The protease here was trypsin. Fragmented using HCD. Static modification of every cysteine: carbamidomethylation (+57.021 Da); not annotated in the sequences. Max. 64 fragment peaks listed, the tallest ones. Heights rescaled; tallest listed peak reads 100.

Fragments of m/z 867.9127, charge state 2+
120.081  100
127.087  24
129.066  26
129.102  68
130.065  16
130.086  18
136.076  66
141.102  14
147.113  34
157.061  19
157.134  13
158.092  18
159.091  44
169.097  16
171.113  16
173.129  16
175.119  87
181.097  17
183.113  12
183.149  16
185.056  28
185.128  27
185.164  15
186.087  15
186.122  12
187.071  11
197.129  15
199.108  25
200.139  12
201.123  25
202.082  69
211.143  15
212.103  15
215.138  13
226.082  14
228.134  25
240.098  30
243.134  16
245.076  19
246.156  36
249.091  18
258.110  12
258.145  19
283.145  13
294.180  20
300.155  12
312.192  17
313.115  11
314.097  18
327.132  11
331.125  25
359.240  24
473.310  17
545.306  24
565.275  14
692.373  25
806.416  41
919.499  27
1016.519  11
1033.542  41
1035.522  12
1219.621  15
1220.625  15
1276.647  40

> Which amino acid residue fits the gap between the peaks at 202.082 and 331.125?
The gap is 129.043, which matches glutamate (E), residue mass 129.043.

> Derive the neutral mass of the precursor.
Neutral mass: 1733.811 Da; formula: (m/z − 1.00728) × 2.

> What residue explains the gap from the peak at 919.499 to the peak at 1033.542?
The interval measures 114.043 and matches asparagine (N), residue mass 114.043.

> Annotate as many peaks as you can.
175.119 → y1
246.156 → y2
359.240 → y3
545.306 → y5
692.373 → y6
806.416 → y7
919.499 → y8
1033.542 → y9
1219.621 → y10
1276.647 → y11
202.082 → b2
331.125 → b3
158.092 → y1-17
1016.519 → y9-17
185.056 → b2-17
313.115 → b3-18
314.097 → b3-17
157.134 → int LA-28
185.128 → int LA
186.087 → int QG
187.071 → int GE
200.139 → int NL-28
215.138 → int EL-28
228.134 → int NL
240.098 → int EQ-18
243.134 → int EL
258.110 → int EQ
300.155 → int GEL
120.081 → imm(F)
159.091 → imm(W)
1220.625 → y10+i

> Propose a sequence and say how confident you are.
SNEQGWNLNFGELAR, firm

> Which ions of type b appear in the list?
b2 and b3.